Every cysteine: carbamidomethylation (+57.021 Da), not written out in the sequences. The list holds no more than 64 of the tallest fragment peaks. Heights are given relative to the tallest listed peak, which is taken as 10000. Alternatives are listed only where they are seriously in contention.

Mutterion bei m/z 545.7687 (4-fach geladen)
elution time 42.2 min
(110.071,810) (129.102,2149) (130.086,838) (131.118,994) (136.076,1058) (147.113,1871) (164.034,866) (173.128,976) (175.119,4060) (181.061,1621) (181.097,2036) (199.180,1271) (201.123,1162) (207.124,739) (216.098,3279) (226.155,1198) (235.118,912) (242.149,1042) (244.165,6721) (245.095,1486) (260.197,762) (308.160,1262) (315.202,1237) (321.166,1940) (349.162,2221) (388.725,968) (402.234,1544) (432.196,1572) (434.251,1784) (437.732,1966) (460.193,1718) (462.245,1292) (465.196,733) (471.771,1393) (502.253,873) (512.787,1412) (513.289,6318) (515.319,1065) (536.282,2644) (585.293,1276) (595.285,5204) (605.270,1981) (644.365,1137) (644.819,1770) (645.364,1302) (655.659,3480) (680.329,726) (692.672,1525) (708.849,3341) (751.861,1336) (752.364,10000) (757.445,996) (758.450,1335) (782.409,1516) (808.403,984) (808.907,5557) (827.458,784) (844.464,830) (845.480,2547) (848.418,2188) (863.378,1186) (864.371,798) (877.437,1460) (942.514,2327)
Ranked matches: {"SQGGPHLSGAVGEEIRPSMN(deam)R": "99%"}
Modified residues: deamidation on N20
Formula: C89H146N30O32S
Calculated mass: 2179.0440 Da
Error: +0.8 ppm
Cleavages seen: 11 of 20
Protein match: GRB2-related adapter protein 2 (GRAP2, O75791)
Assigned peaks:
(110.071,810)[imm(H)] (129.102,2149)[?] (130.086,838)[?] (131.118,994)[?] (136.076,1058)[?] (147.113,1871)[?] (164.034,866)[?] (173.128,976)[?] (175.119,4060)[y_1] (181.061,1621)[?] (181.097,2036)[?] (199.180,1271)[?] (201.123,1162)[?] (207.124,739)[?] (216.098,3279)[b_2] (226.155,1198)[?] (235.118,912)[?] (242.149,1042)[?] (244.165,6721)[?] (245.095,1486)[?] (260.197,762)[?] (308.160,1262)[?] (315.202,1237)[?] (321.166,1940)[?] (349.162,2221)[int. GGPH] (388.725,968)[?] (402.234,1544)[?] (432.196,1572)[?] (434.251,1784)[?] (437.732,1966)[y_7^2+] (460.193,1718)[?] (462.245,1292)[?] (465.196,733)[?] (471.771,1393)[?] (502.253,873)[y_8^2+] (512.787,1412)[?] (513.289,6318)[?] (515.319,1065)[?] (536.282,2644)[?] (585.293,1276)[y_16^3+] (595.285,5204)[y_10^2+] (605.270,1981)[y_5] (644.365,1137)[?] (644.819,1770)[y_11^2+] (645.364,1302)[?] (655.659,3480)[y_19^3+] (680.329,726)[?] (692.672,1525)[?] (708.849,3341)[y_13^2+] (751.861,1336)[?] (752.364,10000)[y_14^2+] (757.445,996)[?] (758.450,1335)[?] (782.409,1516)[?] (808.403,984)[?] (808.907,5557)[y_15^2+] (827.458,784)[?] (844.464,830)[?] (845.480,2547)[?] (848.418,2188)[?] (863.378,1186)[?] (864.371,798)[?] (877.437,1460)[y_16^2+] (942.514,2327)[?]

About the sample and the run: In terms of species, the sample is from Homo sapiens. The sample: clinical group: histologically normal; time: adult; material: CD8+ T cells; extract: basic reversed-phase peptide fractionation; method: basic reversed-phase fractionation, LTQ Orbitrap Elite; fraction: 03. For digestion, trypsin was used. Ion dissociation was performed by HCD.